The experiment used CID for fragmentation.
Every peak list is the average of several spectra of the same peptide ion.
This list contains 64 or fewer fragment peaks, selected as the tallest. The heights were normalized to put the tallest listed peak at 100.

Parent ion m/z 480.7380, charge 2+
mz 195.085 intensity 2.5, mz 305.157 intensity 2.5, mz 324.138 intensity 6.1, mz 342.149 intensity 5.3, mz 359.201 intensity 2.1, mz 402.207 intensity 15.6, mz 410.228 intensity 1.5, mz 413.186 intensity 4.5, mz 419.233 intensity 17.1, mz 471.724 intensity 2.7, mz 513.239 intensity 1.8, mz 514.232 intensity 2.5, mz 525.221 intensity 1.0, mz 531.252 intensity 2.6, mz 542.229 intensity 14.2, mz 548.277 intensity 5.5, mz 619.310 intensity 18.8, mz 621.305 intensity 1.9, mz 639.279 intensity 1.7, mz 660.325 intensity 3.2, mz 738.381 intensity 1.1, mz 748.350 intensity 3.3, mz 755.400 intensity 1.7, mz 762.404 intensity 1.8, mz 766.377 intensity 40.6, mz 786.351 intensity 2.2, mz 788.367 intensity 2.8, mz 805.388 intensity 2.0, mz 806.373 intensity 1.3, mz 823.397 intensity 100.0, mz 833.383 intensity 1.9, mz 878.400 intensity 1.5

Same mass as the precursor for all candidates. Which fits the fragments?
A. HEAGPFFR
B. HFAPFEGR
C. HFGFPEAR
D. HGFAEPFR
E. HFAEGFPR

D fits best. Matched fragment ions of the b and y series: 3 for A, 2 for B, 4 for C, 11 for D and 4 for E.

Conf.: 99%
Peaks accounted for: 823.397 -> y7, 766.377 -> y6, 619.310 -> y5, 419.233 -> y3, 402.207 -> y3-NH3, 542.229 -> b5, 324.138 -> b3-H2O, 548.277 -> y4, 342.149 -> b3, 413.186 -> b4, 471.724 -> precursor-H2O++, 531.252 -> y4-NH3, 195.085 -> b2, 305.157 -> y2-NH3, 514.232 -> a5, 786.351 -> b7, 805.388 -> y7-H2O, 639.279 -> b6, 806.373 -> y7-NH3